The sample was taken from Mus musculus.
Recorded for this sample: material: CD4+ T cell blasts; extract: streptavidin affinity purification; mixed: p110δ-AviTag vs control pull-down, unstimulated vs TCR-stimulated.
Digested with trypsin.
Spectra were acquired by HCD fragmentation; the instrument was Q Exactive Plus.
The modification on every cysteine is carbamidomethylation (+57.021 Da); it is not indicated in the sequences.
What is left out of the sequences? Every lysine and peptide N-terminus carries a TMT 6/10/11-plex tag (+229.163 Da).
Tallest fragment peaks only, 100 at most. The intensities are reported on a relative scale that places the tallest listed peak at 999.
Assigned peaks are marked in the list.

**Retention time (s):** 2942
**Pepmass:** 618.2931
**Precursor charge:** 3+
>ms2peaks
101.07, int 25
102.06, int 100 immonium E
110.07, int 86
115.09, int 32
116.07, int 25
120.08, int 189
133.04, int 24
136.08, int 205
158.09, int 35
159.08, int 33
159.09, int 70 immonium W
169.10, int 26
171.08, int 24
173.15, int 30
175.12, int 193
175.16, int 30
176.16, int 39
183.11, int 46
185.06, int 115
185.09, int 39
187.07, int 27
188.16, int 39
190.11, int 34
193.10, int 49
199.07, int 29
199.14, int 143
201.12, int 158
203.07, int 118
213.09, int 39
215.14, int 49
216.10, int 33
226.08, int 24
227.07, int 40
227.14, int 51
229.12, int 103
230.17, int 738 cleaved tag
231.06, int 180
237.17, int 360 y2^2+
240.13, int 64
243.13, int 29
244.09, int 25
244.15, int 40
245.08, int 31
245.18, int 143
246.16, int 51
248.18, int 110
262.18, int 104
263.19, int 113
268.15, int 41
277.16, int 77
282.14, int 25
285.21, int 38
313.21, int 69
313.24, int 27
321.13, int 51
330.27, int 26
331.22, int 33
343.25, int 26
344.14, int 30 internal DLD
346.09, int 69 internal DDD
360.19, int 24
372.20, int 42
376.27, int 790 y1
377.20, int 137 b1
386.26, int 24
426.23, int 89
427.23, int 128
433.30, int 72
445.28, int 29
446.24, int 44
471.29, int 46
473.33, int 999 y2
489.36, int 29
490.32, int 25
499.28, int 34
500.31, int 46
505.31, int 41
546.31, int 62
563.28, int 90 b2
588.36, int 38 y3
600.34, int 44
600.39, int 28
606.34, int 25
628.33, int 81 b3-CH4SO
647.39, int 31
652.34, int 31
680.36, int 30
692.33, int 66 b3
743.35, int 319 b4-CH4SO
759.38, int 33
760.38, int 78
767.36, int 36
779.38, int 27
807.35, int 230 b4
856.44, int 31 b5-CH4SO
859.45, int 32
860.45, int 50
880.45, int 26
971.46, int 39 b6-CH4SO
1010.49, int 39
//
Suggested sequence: M[Oxidation]WEDLDDDDPK (99%)
PTMs: oxidation on M1
Formula: C74[13C]8H123N15[15N]2O29S
Matched intensity: 47%
Bonds covered: 7 of 10
Protein's organism: Mus musculus
Observed mass: 1851.857 Da
Order not fixed by the main ion series: L5-D8